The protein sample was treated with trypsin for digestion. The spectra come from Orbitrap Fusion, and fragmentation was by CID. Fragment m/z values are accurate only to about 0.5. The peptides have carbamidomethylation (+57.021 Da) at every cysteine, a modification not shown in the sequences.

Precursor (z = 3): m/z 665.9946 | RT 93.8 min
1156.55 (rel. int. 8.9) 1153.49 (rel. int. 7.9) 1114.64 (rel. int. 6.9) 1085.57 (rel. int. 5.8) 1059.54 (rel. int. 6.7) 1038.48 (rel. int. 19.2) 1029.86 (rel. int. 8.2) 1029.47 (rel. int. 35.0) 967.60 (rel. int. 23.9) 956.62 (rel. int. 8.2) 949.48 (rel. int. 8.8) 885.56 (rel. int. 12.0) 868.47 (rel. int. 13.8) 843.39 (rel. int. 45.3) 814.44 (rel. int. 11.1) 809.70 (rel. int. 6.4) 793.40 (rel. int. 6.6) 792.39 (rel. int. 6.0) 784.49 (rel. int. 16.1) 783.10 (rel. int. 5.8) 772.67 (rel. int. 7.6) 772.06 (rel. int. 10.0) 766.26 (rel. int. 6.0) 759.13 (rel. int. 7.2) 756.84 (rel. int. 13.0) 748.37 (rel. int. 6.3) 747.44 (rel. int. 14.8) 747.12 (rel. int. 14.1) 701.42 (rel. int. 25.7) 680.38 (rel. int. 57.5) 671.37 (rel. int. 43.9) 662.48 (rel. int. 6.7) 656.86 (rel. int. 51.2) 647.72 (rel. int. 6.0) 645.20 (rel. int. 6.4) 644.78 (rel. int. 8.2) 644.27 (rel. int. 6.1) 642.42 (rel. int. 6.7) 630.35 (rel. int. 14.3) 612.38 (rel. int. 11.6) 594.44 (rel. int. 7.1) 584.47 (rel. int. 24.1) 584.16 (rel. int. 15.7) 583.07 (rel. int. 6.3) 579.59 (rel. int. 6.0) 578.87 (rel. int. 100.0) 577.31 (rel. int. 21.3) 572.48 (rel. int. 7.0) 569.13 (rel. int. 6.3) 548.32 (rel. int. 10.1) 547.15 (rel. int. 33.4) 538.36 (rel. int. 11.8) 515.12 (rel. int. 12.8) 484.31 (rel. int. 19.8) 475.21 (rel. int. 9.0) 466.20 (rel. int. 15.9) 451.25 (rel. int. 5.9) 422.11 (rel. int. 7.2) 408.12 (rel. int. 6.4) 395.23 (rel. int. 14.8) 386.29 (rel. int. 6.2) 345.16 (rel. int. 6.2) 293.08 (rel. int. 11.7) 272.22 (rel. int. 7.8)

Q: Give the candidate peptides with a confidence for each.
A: EAVLAQAGQVWYPDSAYK
Certainty: very strong
Not ruled out: -

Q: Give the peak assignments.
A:
a3: 272.22
y2-NH3: 293.08
b4-H2O: 395.23
y4-NH3: 451.25
b5-H2O: 466.20
b5: 484.31
b11++: 577.31
b6-H2O: 594.44
b6: 612.38
y11++: 656.86
y6: 680.38
y13++: 756.84
y14++: 792.39
y7: 843.39
b9: 868.47
b10: 967.60
y8: 1029.47
b11: 1153.49

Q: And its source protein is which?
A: Acetyl-CoA carboxylase (AB1Y20_014521, A0AB34IBJ9), residues 1880 to 1897.